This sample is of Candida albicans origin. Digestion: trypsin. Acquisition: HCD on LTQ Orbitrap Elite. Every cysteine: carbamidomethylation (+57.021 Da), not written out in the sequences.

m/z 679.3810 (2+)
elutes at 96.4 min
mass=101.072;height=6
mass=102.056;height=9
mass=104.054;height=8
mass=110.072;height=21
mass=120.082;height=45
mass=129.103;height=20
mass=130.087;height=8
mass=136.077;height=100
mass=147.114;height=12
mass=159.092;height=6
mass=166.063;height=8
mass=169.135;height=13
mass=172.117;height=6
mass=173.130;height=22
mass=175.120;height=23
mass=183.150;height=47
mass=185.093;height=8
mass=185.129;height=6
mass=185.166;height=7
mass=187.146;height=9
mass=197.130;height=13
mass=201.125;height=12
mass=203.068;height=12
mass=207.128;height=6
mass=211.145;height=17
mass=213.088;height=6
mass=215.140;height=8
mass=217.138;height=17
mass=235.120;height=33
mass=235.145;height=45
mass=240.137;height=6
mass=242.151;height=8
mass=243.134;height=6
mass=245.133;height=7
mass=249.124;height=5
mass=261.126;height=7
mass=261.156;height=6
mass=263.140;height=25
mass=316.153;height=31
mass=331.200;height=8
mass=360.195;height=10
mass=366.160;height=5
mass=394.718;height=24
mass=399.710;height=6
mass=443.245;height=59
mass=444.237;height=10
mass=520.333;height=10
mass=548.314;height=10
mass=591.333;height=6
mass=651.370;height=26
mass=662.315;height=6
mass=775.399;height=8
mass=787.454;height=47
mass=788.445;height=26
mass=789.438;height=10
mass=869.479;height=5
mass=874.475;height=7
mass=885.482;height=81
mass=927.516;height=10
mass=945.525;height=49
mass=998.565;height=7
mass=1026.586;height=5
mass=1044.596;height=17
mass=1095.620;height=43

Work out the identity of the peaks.
136.077 is immonium Y, 885.482 is y7+, 443.245 is y7++, 183.150 is internal-PL-CO, 235.145 is a2+, 120.082 is immonium F, 1095.620 is y9+, 235.120 is internal-PH, 651.370 is y5+, 263.140 is b2+, 394.718 is y6++, 175.120 is y1+, 110.072 is immonium H, 211.145 is internal-PL, 548.314 is y9++, 520.333 is y4+, 360.195 is b3+, 104.054 is immonium M, 998.565 is y8+, 245.133 is b2-H2O+, 261.126 is internal-YP, 366.160 is internal-PHM

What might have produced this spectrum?
VYPLPHMFVVR
Probability: 0.99
Looks chimeric with: SDIVGTPVATMLR (2+, m/z 680.37): 203.068 is b2+, 316.153 is b3+, 591.333 is y5+, 787.454 is y7+, 945.525 is y9+, 1044.596 is y10+